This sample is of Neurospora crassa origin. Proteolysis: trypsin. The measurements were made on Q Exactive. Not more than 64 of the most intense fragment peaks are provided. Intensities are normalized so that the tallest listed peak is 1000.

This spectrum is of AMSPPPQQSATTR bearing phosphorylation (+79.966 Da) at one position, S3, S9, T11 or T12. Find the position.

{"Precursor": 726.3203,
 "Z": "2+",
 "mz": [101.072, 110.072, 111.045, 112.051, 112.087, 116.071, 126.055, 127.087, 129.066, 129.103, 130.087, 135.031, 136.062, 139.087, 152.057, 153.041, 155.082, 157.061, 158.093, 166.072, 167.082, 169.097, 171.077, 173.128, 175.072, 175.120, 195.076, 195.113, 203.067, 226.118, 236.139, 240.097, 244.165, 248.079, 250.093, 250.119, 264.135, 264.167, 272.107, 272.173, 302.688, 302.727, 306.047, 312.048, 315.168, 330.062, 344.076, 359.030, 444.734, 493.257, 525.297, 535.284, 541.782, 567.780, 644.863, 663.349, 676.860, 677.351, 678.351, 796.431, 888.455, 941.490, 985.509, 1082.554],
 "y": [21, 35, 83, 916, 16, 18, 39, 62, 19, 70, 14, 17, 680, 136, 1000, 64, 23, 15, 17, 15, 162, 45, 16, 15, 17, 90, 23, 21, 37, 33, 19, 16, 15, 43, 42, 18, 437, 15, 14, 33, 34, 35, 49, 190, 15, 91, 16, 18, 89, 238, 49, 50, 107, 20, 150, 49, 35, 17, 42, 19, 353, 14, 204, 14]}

The residue carrying it is S3: AMS[Phospho]PPPQQSATTR. With the modification on S3 there is a fit to y9++ at 493.257, y8 at 888.455 and y9 at 985.509; with it on S9 there is not. Localization to S3 is in line with y9++ at 493.257, y8 at 888.455 and y9 at 985.509; localization to T11 is not. y9++ at 493.257, y8 at 888.455 and y9 at 985.509: consistent with S3, not with T12.

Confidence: very high, 99%
Labelled peaks: y1 (175.120) | y5 (535.284) | y6 (663.349) | y8 (888.455) | y8++ (444.734) | y9 (985.509) | y9++ (493.257) | y10 (1082.554) | y10++ (541.782) | y1-NH3 (158.093) | b3-H3PO4 (272.107) | imm Q (101.072) | imm R-NH3 (112.087)